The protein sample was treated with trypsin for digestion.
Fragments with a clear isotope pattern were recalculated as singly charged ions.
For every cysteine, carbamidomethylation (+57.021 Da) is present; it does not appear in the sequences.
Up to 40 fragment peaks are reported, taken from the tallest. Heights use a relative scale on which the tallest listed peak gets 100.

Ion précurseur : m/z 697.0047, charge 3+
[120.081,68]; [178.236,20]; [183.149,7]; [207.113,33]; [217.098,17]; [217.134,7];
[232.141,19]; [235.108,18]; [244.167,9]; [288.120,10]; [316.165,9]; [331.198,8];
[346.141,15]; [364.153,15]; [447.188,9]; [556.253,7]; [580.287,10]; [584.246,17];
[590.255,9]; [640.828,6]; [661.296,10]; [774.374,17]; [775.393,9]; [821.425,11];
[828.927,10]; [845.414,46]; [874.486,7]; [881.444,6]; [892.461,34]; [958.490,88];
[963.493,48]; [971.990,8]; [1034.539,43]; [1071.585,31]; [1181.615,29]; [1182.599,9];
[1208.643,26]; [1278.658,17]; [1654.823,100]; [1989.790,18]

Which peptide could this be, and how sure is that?
FSEAPGYEHILALANEDGR
Confidence: 99%
Also possible: none

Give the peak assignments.
232.141 y2 +GR, 590.255 y5 +NED, 661.296 y6 +A, 774.374 y7 +L, 845.414 y8 +A, 958.490 y9 +L, 1071.585 y10 +I, 1208.643 y11 +H, 1654.823 y15, 235.108 b2 +FS, 364.153 b3 +E, 217.098 b2-H2O, 346.141 b3-H2O, 207.113 a2, 288.120 SEA internal, 447.188 PGYE internal, 584.246 PGYEH internal, 120.081 F immonium

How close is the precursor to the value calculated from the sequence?
Theoretical m/z 697.0044; mass error +0.5 ppm.

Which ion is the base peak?
m/z 1654.823 represents y15, namely the last 15 residues (PGYEHILALANEDGR), charge 1+.